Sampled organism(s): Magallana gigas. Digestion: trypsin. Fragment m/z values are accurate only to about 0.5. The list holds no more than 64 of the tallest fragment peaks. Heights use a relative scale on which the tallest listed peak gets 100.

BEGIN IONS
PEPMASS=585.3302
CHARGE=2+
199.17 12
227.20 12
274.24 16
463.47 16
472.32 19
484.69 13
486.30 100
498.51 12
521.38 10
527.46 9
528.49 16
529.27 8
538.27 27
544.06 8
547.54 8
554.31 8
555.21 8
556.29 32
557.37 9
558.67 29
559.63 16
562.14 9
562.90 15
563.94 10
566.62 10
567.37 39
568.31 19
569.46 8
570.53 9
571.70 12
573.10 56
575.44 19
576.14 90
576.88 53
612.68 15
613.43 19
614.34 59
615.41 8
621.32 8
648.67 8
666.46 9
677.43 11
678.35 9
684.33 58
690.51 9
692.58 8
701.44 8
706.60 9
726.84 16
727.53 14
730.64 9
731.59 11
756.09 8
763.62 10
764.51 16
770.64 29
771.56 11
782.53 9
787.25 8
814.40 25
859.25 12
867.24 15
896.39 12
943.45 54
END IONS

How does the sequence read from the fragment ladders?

Since the precursor at m/z 585.3302 has charge 2+, its neutral mass is 1168.646 Da.

y ladder (C-terminus first), start = water + proton (19.018):
y2 274.24: +255.22 = a gap, perhaps R + V
y4 486.30: +212.06 = a gap, perhaps D + P, or L/I + V
y5 614.34: +128.04 = K/Q
y6 727.53: +113.19 = L/I
y7 814.40: +86.87 = S
y8 943.45: +129.05 = E
End of the y ladder to MH+: 226.20 = a gap, perhaps E + P, or L/I + L/I

The b series goes from the N-terminus, and its starting value is a proton (1.007):
b2 227.20: +226.19 = a gap, perhaps E + P, or L/I + L/I
b ion 556.29: +329.09 = a gap, left open
b ion 684.33: +128.04 = K/Q
b ion 896.39: +212.06 = a gap, perhaps D + P, or L/I + V
Subtracting water and the last b ion from MH+: 255.25 = a gap, perhaps R + V

Putting the steps together: <226.19>ESL(K/Q)<212.06><255.22>. This is not a full sequence. Mass does not tell L from I, so L stands for either.

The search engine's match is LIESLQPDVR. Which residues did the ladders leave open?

LI weighs 226.168, for the gap of 226.19.
PD weighs 212.080, for the gap of 212.06.
VR weighs 255.170, for the gap of 255.22.
Calculated mass 1168.645 Da; observed 1168.646 Da.

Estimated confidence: high
Labelled peaks: 199.17 = a(2)+, 227.20 = b(2)+, 274.24 = y(2)+, 472.32 = y(8)++, 486.30 = y(4)+, 538.27 = b(5)-H2O+, 556.29 = b(5)+, 557.37 = b(5)+ iso1, 576.14 = parent-H2O++, 614.34 = y(5)+, 615.41 = y(5)+ iso1, 684.33 = b(6)+, 727.53 = y(6)+, 814.40 = y(7)+, 896.39 = b(8)+, 943.45 = y(8)+